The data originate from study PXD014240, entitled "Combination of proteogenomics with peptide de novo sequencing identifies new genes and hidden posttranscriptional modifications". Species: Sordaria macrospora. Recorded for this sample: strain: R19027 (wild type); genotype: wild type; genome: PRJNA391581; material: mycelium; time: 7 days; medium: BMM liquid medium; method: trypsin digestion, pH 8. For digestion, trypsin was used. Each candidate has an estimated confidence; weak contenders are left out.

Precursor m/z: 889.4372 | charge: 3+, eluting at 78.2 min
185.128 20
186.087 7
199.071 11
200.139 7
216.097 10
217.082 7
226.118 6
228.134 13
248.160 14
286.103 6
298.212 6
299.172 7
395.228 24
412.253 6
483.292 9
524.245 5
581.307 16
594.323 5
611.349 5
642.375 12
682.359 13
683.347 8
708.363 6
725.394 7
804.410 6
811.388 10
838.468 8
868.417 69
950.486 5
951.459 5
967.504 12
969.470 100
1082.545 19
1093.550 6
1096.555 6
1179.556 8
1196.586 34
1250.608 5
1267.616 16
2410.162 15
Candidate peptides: {"AILNAQNLEESSEANLTGETWFTK": "99%"}
Modifications: none
Intensity explained: 87%
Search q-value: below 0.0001
Protein: Uncharacterized protein (SMACR_08610, A0A8S8ZIB3)
Organism: Sordaria macrospora
Precursor neutral mass: 2665.290 Da
Explained peaks: 248.160 is y2, 395.228 is y3, 581.307 is y4, 682.359 is y5, 811.388 is y6, 868.417 is y7, 969.470 is y8, 1082.545 is y9, 1196.586 is y10, 1267.616 is y11, 185.128 is b2, 298.212 is b3, 412.253 is b4, 483.292 is b5, 611.349 is b6, 725.394 is b7, 838.468 is b8, 967.504 is b9, 1096.555 is b10, 951.459 is y8-18, 1179.556 is y10-17, 1250.608 is y11-17, 594.323 is b6-17, 708.363 is b7-17, 950.486 is b9-17, 186.087 is int NA, 199.071 is int ES-18, 200.139 is int LN-28, 217.082 is int ES, 228.134 is int LN, 299.172 is int LNA